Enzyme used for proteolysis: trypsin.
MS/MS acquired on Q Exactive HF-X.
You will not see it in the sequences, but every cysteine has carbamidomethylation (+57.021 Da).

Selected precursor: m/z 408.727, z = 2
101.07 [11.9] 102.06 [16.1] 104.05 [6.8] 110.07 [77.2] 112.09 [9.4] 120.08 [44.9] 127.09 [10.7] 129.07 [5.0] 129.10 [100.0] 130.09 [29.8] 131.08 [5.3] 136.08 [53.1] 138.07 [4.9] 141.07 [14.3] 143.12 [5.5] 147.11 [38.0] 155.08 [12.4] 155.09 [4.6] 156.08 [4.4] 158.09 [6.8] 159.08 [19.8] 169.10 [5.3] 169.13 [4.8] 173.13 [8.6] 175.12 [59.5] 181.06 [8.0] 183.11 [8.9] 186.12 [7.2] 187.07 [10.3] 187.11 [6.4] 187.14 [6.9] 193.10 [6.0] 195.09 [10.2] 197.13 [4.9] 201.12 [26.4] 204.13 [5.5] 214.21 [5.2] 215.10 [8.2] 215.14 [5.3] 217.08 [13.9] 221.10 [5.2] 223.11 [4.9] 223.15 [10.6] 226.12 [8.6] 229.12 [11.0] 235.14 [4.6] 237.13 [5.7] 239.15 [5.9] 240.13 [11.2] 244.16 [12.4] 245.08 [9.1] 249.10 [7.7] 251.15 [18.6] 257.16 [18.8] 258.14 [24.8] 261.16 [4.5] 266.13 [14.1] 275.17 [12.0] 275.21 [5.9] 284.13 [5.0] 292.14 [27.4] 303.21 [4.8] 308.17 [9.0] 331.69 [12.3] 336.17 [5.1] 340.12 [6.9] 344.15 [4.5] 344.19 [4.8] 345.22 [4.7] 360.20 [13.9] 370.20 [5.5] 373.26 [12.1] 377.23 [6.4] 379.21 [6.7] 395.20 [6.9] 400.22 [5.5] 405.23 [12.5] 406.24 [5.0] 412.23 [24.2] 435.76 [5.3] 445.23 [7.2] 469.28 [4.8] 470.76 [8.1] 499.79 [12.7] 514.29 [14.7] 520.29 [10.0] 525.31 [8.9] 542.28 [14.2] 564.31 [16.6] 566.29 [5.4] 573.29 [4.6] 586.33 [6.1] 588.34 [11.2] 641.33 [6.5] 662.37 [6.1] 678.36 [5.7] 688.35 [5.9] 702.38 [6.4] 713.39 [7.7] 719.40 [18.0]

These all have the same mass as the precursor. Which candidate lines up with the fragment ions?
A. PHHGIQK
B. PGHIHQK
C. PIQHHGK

Candidate B, PGHIHQK.

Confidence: firm
Annotated peaks: 101.07 Imm-Q, 110.07 Imm-H, 127.09 a2, 129.10 y1-H2O, 130.09 y1-NH3, 147.11 y1, 155.08 b2, 257.16 y2-H2O, 258.14 y2-NH3, 275.17 y2, 292.14 b3, 308.17 internal GHI, 331.69 y5^2, 360.20 y6^2, 377.23 a4, 379.21 internal IHQ, 395.20 y3-NH3, 400.22 precursor-NH3^2, 405.23 b4, 412.23 y3, 445.23 internal GHIH, 525.31 y4, 542.28 b5, 662.37 y5, 719.40 y6